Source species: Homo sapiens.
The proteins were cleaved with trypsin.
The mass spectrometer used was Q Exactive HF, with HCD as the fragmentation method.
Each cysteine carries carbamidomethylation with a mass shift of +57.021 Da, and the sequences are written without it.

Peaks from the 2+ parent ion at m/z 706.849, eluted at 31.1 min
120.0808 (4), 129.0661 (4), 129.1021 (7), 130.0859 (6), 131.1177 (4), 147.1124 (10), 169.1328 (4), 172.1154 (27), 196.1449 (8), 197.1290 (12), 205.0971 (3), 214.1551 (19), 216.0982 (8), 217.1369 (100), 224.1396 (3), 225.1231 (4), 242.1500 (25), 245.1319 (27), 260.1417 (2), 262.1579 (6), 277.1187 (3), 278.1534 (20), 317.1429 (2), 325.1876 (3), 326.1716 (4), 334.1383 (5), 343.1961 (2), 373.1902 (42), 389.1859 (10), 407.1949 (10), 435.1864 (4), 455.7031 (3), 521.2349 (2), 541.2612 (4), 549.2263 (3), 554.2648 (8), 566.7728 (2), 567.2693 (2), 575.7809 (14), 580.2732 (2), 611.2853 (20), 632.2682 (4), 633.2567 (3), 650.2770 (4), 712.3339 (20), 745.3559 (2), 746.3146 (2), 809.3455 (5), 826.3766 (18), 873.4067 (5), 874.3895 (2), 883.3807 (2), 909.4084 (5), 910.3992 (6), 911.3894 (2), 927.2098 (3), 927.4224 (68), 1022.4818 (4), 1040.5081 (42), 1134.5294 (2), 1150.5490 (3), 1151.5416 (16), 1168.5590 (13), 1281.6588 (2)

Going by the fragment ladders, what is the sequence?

The neutral mass calculated from the precursor m/z 706.849 and charge 2+ is 1411.683 Da.

Series: y; read from: C-terminus; start: water plus a proton (19.018):
y1 147.1124: +128.0946 = K
y2 278.1534: +131.0410 = M
y3 407.1949: +129.0415 = E
y4 554.2648: +147.0699 = F
y5 611.2853: +57.0205 = G
y6 712.3339: +101.0486 = T
y7 826.3766: +114.0427 = N
y8 927.4224: +101.0458 = T
y9 1040.5081: +113.0857 = L/I
y10 1168.5590: +128.0509 = Q
y11 1281.6588: +113.0998 = L/I
From the final y ion to the full peptide (MH+): 131.03 = M

b ions, from the N-terminus, starting at a proton (1.007):
b2 245.1319: +244.1246 = a gap that could be F + P, or L/I + M
b3 373.1902: +128.0583 = Q

Spectrum assigned to MLQITNTGFEMK (calc. 1411.684 Da). Caveat: nothing in these steps tells L from I.

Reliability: 0.99
Fragment matches:
m/z 147.1124: y_1
m/z 278.1534: y_2
m/z 407.1949: y_3
m/z 554.2648: y_4
m/z 611.2853: y_5
m/z 712.3339: y_6
m/z 826.3766: y_7
m/z 927.4224: y_8
m/z 1040.5081: y_9
m/z 1168.5590: y_10
m/z 1281.6588: y_11
m/z 245.1319: b_2
m/z 373.1902: b_3
m/z 129.1021: y_1-H2O
m/z 130.0859: y_1-NH3
m/z 260.1417: y_2-H2O
m/z 389.1859: y_3-H2O
m/z 809.3455: y_7-NH3
m/z 909.4084: y_8-H2O
m/z 910.3992: y_8-NH3
m/z 455.7031: y_8-NH3(2+)
m/z 1150.5490: y_10-H2O
m/z 1151.5416: y_10-NH3
m/z 575.7809: y_10-H2O(2+)
m/z 217.1369: a_2
m/z 205.0971: GF internal
m/z 214.1551: LQ-CO internal
m/z 216.0982: TN internal
m/z 242.1500: LQ internal
m/z 277.1187: FE internal
m/z 317.1429: TNT internal
m/z 325.1876: QIT-H2O internal
m/z 334.1383: GFE internal
m/z 343.1961: QIT internal
m/z 435.1864: TGFE internal
m/z 120.0808: immonium F